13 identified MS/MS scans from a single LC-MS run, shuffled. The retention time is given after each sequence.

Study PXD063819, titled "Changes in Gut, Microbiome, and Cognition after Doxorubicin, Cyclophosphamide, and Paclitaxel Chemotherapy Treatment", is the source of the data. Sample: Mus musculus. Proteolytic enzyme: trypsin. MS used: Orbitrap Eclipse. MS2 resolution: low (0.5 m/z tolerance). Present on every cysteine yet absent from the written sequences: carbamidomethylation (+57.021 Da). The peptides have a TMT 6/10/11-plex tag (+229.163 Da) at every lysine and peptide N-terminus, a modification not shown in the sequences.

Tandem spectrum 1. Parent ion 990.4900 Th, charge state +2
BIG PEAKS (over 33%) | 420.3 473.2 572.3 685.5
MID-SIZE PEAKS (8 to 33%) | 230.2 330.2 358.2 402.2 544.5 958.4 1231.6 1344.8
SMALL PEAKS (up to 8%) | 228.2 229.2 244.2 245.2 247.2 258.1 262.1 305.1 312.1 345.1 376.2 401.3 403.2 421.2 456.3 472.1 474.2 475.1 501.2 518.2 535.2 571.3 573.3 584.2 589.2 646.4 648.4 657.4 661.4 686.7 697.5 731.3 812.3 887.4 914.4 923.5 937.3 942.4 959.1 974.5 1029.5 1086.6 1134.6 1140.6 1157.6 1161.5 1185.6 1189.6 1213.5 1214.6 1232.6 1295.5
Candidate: QDVLPCSGVM[+15.9949]LDGTSR [confident]
Peak labels: y(2)-H2O at 244.2; y(2)-NH3 at 245.2; y(2) at 262.1; a(1) at 330.2; y(3)-H2O at 345.1; b(1) at 358.2; y(4)-H2O at 402.2; y(4) at 420.3; y(4) iso1 at 421.2; b(2)-NH3 at 456.3; b(2) at 473.2; b(2) iso1 at 474.2; y(5)-NH3 at 518.2; y(5) at 535.2; a(3) at 544.5; b(3) at 572.3; b(3) iso1 at 573.3; a(4) at 657.4; b(4) at 685.5; b(6) at 942.4; b(7) at 1029.5; b(8) at 1086.6; a(9) at 1157.6; b(9) at 1185.6
RT: 34.5 min

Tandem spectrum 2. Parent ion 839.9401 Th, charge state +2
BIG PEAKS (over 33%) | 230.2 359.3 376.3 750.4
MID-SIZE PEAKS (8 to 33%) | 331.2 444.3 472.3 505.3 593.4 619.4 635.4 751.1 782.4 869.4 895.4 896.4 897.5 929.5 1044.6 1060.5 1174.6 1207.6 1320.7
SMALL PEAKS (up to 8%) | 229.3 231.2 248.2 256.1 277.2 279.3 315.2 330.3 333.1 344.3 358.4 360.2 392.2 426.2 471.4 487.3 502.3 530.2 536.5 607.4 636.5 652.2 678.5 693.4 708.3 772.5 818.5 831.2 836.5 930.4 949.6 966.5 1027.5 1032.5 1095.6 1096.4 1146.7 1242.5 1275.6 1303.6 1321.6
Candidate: EIYDFYNEK [confident]
Peak labels: a(1) at 331.2; b(1) at 359.3; b(1) iso1 at 360.2; y(1) at 376.3; a(2) at 444.3; b(2) at 472.3; y(2)-H2O at 487.3; y(2) at 505.3; a(3) at 607.4; y(3) at 619.4; b(3) at 635.4; b(3) iso1 at 636.5; b(4) at 750.4; y(4) at 782.4; a(5) at 869.4; b(5) at 897.5; y(5) at 929.5; y(5) iso1 at 930.4; y(6)-NH3 at 1027.5; y(6) at 1044.6; b(6) at 1060.5; b(7) at 1174.6; y(7) at 1207.6; a(8) at 1275.6; y(8) at 1320.7; y(8) iso1 at 1321.6
RT: 42.5 min

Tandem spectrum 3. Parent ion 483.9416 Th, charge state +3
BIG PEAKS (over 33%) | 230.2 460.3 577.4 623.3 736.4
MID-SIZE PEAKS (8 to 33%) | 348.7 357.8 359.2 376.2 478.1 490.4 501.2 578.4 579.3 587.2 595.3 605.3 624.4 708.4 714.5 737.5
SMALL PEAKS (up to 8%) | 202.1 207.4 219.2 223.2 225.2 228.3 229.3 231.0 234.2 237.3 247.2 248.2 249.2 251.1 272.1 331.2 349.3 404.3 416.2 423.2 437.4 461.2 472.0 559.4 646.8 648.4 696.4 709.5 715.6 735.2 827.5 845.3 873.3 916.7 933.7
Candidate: ETYLHSNK [confident]
Peak labels: a(1) at 331.2; y(4)-H2O++ at 348.7; y(4)++ at 357.8; b(1) at 359.2; y(1) at 376.2; b(5)++ at 437.4; b(2) at 460.3; b(2) iso1 at 461.2; prec-H2O+++ at 478.1; y(2) at 490.4; y(3)-H2O at 559.4; y(3) at 577.4; y(3) iso1 at 578.4; a(3) at 595.3; b(3)-H2O at 605.3; b(3) at 623.3; b(3) iso1 at 624.4; y(4)-H2O at 696.4; a(4) at 708.4; y(4) at 714.5; y(4) iso1 at 715.6; b(4) at 736.4; b(4) iso1 at 737.5; y(5) at 827.5
RT: 15.8 min

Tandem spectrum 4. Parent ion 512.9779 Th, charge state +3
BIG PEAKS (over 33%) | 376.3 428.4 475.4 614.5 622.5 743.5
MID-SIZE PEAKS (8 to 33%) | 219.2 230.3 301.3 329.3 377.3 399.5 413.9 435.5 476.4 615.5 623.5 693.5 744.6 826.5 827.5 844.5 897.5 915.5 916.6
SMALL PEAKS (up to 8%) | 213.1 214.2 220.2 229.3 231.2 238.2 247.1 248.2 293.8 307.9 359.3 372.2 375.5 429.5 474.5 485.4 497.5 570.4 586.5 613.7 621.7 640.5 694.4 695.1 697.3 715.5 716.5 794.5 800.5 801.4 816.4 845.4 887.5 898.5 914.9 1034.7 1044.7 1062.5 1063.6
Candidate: VVWETAFVK [confident]
Peak labels: y(2)++ at 238.2; a(1) at 301.3; b(1) at 329.3; y(1)-NH3 at 359.3; b(4)++ at 372.2; y(1) at 376.3; y(1) iso1 at 377.3; b(5)-H2O++ at 413.9; b(2) at 428.4; b(2) iso1 at 429.5; y(2) at 475.4; y(2) iso1 at 476.4; a(3) at 586.5; b(3) at 614.5; b(3) iso1 at 615.5; y(3) at 622.5; y(3) iso1 at 623.5; y(4) at 693.5; y(4) iso1 at 694.4; b(4) at 743.5; b(4) iso1 at 744.6; y(5) at 794.5; b(5)-H2O at 826.5; b(5)-H2O iso1 at 827.5; b(5) at 844.5; b(5) iso1 at 845.4; b(6)-H2O at 897.5; b(6)-H2O iso1 at 898.5; b(6) at 915.5; b(6) iso1 at 916.6; b(7) at 1062.5; b(7) iso1 at 1063.6
RT: 50.0 min

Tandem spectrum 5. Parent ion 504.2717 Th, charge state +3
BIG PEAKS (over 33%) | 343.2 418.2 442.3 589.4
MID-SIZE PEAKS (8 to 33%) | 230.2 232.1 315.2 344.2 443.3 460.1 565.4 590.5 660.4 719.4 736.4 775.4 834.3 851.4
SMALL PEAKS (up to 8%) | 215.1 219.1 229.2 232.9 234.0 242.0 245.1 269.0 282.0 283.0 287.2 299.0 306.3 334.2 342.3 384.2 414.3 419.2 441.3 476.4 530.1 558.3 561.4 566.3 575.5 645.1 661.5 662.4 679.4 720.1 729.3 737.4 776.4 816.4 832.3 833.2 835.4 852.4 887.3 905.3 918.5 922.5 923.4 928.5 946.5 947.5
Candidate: IVFADGNFWGR [confident]
Peak labels: y(2)-NH3 at 215.1; y(2) at 232.1; a(1) at 315.2; b(1) at 343.2; a(2) at 414.3; y(3) at 418.2; y(3) iso1 at 419.2; b(2) at 442.3; b(2) iso1 at 443.3; a(3) at 561.4; y(4) at 565.4; y(4) iso1 at 566.3; b(3) at 589.4; b(3) iso1 at 590.5; b(4) at 660.4; b(4) iso1 at 661.5; y(5) at 679.4; y(6)-NH3 at 719.4; y(6) at 736.4; y(6) iso1 at 737.4; b(5) at 775.4; b(5) iso1 at 776.4; y(7)-NH3 at 834.3; y(7)-NH3 iso1 at 835.4; y(7) at 851.4; y(7) iso1 at 852.4; y(8) at 922.5; y(8) iso1 at 923.4; b(7)-H2O at 928.5; b(7) at 946.5; b(7) iso1 at 947.5
RT: 53.6 min

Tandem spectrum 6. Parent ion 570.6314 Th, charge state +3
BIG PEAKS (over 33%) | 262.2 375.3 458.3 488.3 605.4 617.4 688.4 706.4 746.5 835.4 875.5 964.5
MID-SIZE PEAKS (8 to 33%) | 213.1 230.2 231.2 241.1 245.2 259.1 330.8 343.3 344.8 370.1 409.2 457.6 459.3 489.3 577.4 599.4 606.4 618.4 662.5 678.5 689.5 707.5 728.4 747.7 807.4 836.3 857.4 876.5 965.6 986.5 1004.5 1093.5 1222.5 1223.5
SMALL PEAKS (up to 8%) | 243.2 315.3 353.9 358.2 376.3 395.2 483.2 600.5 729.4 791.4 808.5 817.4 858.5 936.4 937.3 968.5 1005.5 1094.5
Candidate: LDFTEEEELLSR [confident]
Peak labels: y(2)-NH3 or y(4)++ at 245.2; y(2) at 262.2; a(1) at 315.3; b(1) at 343.3; b(4)++ at 353.9; y(3)-NH3 at 358.2; y(3) at 375.3; y(3) iso1 at 376.3; b(2) at 458.3; b(2) iso1 at 459.3; y(4) at 488.3; y(4) iso1 at 489.3; a(3) at 577.4; y(5)-H2O at 599.4; y(5)-H2O iso1 at 600.5; b(3) at 605.4; b(3) iso1 at 606.4; y(5) at 617.4; y(5) iso1 at 618.4; b(4)-H2O at 688.4; b(4)-H2O iso1 at 689.5; b(4) at 706.4; b(4) iso1 at 707.5; y(6)-H2O at 728.4; y(6) at 746.5; a(5) at 807.4; b(5)-H2O at 817.4; b(5) at 835.4; b(5) iso1 at 836.3; y(7)-H2O at 857.4; y(7)-H2O iso1 at 858.5; y(7) at 875.5; y(7) iso1 at 876.5; b(6) at 964.5; b(6) iso1 at 965.6; y(8)-H2O at 986.5; y(8) at 1004.5; y(8) iso1 at 1005.5; b(7) at 1093.5; b(7) iso1 at 1094.5; b(8) at 1222.5; b(8) iso1 at 1223.5
RT: 52.9 min

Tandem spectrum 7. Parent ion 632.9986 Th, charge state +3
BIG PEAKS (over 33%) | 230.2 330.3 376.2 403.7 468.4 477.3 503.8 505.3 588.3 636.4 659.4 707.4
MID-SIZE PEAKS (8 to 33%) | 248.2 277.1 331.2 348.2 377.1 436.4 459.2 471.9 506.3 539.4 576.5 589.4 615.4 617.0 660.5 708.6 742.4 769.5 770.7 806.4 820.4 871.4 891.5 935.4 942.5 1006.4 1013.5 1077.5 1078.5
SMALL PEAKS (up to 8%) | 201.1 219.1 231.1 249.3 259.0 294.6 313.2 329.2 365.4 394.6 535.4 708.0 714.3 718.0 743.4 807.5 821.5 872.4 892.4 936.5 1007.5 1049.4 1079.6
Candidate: TQEAM[+15.9949]EAALAMEK [confident]
Peak labels: b(2)++ at 230.2; b(4)++ at 330.3; y(1) at 376.2; y(1) iso1 at 377.1; b(5)++ at 403.7; b(2) or b(6)-H2O++ at 459.2; b(6)++ at 468.4; b(7)++ at 503.8; y(2) at 505.3; y(2) iso1 at 506.3; b(8)++ at 539.4; b(3) at 588.3; b(3) iso1 at 589.4; y(3) at 636.4; b(4) at 659.4; b(4) iso1 at 660.5; y(4) at 707.4; b(5) at 806.4; b(5) iso1 at 807.5; y(5) at 820.4; y(5) iso1 at 821.5; y(6) at 891.5; y(6) iso1 at 892.4; b(6) at 935.4; b(6) iso1 at 936.5; b(7) at 1006.4; b(7) iso1 at 1007.5; b(8) at 1077.5; b(8) iso1 at 1078.5
RT: 35.4 min

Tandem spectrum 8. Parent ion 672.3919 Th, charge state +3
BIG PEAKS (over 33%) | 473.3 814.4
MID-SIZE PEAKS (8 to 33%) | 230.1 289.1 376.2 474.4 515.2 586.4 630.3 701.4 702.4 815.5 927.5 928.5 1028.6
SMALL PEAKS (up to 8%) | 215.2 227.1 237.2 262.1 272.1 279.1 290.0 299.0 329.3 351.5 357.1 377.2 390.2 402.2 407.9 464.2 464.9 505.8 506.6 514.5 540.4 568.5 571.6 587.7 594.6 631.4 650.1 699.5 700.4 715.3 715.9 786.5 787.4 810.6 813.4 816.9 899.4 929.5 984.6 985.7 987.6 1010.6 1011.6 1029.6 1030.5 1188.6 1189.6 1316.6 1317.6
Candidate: VGEDALLTCQLLPK [confident]
Peak labels: y(2)++ at 237.2; b(1) at 329.3; y(1) at 376.2; y(1) iso1 at 377.2; b(7)++ at 464.2; y(2) at 473.3; y(2) iso1 at 474.4; b(8)-H2O++ at 505.8; b(3) or b(8)++ at 515.2; y(3) at 586.4; b(4) at 630.3; b(4) iso1 at 631.4; y(4) at 699.5; y(4) iso1 at 700.4; b(5) at 701.4; b(5) iso1 at 702.4; b(11)++ at 715.3; a(6) at 786.5; b(6) at 814.4; b(7) at 927.5; b(7) iso1 at 928.5; y(6) at 987.6; b(8)-H2O at 1010.6; b(8)-H2O iso1 at 1011.6; b(8) at 1028.6; b(8) iso1 at 1029.6; b(9) at 1188.6; b(9) iso1 at 1189.6; b(10) at 1316.6
RT: 52.0 min

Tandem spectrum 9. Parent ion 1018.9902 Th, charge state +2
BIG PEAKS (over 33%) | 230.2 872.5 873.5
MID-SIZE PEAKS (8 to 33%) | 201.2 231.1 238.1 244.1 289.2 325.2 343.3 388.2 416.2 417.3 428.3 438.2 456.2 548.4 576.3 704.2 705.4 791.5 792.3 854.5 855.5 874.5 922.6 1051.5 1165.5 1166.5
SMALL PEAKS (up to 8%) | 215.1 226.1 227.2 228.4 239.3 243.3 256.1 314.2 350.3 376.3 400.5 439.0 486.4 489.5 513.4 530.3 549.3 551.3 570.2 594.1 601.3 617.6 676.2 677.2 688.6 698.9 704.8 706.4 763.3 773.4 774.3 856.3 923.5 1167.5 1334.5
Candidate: WCQSMQDPSASLLER [confident]
Peak labels: a(1) at 388.2; b(1) at 416.2; y(3) at 417.3; y(4)-NH3 at 513.4; y(4) at 530.3; a(2) at 548.4; b(2) at 576.3; a(4) at 763.3; b(4)-H2O at 773.4; b(4) at 791.5; b(4) iso1 at 792.3; y(8)-H2O at 854.5; y(8) at 872.5; b(5) at 922.6; b(7) at 1165.5
RT: 43.5 min

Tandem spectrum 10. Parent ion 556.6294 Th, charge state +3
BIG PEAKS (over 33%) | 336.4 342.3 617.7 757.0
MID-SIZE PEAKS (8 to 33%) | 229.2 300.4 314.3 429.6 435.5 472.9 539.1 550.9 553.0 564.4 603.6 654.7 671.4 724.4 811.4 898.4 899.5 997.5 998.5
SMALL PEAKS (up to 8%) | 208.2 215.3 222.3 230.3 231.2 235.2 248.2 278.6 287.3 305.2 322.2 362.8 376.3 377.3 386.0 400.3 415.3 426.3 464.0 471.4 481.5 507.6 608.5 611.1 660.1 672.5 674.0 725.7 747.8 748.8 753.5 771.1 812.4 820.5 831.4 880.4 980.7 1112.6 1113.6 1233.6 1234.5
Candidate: RGLDVSSCEIFR [confident]
Peak labels: b(2)++ at 222.3; y(2)-NH3 at 305.2; y(2) at 322.2; b(4)++ at 336.4; y(5)++ at 362.8; b(5)++ at 386.0; a(2) at 415.3; b(2)-NH3 at 426.3; b(6)++ at 429.6; b(7)++ at 472.9; prec-H2O+++ at 550.9; b(8)++ at 553.0; y(4) at 564.4; b(9)++ at 617.7; b(4) at 671.4; b(4) iso1 at 672.5; b(10)++ at 674.0; y(5) at 724.4; b(5)-NH3 at 753.5; y(6) at 811.4; y(6) iso1 at 812.4; y(7)-H2O at 880.4; y(7) at 898.4; y(7) iso1 at 899.5; y(8) at 997.5; y(8) iso1 at 998.5; y(9) at 1112.6; y(9) iso1 at 1113.6; b(9) at 1233.6; b(9) iso1 at 1234.5
RT: 32.6 min

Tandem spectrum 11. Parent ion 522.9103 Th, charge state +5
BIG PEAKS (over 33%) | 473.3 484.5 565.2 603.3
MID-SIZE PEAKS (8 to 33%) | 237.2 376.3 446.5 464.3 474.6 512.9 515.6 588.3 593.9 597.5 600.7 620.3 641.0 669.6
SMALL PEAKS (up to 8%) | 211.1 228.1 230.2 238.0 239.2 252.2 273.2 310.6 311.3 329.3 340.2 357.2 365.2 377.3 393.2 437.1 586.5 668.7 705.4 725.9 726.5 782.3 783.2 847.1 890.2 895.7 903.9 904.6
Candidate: VIDKDGIHNLENIAFPK [confident]
Peak labels: y(2)++ at 237.2; y(3)++ at 310.6; b(1) at 329.3; y(1) at 376.3; y(1) iso1 at 377.3; b(8)+++ at 446.5; y(2) at 473.3; b(9)+++ at 484.5; b(5)++ at 515.6; b(11)+++ at 565.2; b(7)++ at 600.7; b(12)+++ at 603.3; y(3) at 620.3; b(13)+++ at 641.0; b(9)++ at 725.9; b(11)++ at 847.1; b(12)++ at 903.9
RT: 47.8 min

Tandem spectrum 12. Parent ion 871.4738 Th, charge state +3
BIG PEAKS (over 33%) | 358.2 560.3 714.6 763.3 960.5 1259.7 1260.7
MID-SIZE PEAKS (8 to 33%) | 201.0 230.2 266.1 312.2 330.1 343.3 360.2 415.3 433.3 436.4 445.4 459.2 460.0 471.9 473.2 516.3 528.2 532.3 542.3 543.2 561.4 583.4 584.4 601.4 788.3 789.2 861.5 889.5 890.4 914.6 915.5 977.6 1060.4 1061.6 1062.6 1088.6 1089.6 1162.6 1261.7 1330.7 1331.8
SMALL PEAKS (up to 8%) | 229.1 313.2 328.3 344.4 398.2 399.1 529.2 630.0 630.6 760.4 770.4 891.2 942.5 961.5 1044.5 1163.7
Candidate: QTTPMTAQPPAPTFSLLQIGQR [confident]
Peak labels: b(2)++ at 230.2; y(3)-NH3 at 343.3; b(1) at 358.2; y(3) at 360.2; b(6)++ at 445.4; b(2) at 459.2; b(2) iso1 at 460.0; y(4) at 473.2; a(3) at 532.3; b(3)-H2O at 542.3; b(3) at 560.3; b(3) iso1 at 561.4; y(5)-H2O at 583.4; y(5) at 601.4; y(11)++ at 630.6; y(13)++ or y(6) at 714.6; a(5) at 760.4; y(14)++ at 763.3; b(5)-H2O at 770.4; b(5) at 788.3; b(5) iso1 at 789.2; b(6) at 889.5; b(6) iso1 at 890.4; y(8) at 914.6; y(8) iso1 at 915.5; b(7)-H2O at 942.5; b(7) at 960.5; b(7) iso1 at 961.5; y(9)-NH3 at 1044.5; y(9) at 1061.6; b(8) at 1088.6; y(10) at 1162.6; y(10) iso1 at 1163.7; y(11) at 1259.7; y(11) iso1 at 1260.7; y(12) at 1330.7
RT: 52.4 min

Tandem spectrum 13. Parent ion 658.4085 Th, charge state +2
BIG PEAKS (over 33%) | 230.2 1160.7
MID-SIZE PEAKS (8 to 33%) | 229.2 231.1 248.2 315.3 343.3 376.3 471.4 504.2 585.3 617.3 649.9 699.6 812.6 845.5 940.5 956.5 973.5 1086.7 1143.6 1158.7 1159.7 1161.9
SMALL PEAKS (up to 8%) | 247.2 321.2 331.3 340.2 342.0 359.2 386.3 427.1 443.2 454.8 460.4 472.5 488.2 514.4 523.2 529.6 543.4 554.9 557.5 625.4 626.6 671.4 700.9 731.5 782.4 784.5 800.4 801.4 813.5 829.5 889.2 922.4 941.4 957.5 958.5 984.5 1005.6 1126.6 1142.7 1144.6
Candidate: IQNNLQK [confident]
Peak labels: a(1) at 315.3; b(1) at 343.3; y(1)-NH3 at 359.2; y(1) at 376.3; a(2) at 443.2; b(2) at 471.4; b(2) iso1 at 472.5; y(2) at 504.2; a(3) at 557.5; b(3) at 585.3; y(3) at 617.3; prec-H2O++ at 649.9; b(4) at 699.6; y(4) at 731.5; b(5) at 812.6; b(5) iso1 at 813.5; y(5) at 845.5; b(6) at 940.5; b(6) iso1 at 941.4; y(6)-NH3 at 956.5; y(6)-NH3 iso1 at 957.5; y(6) at 973.5
RT: 22.4 min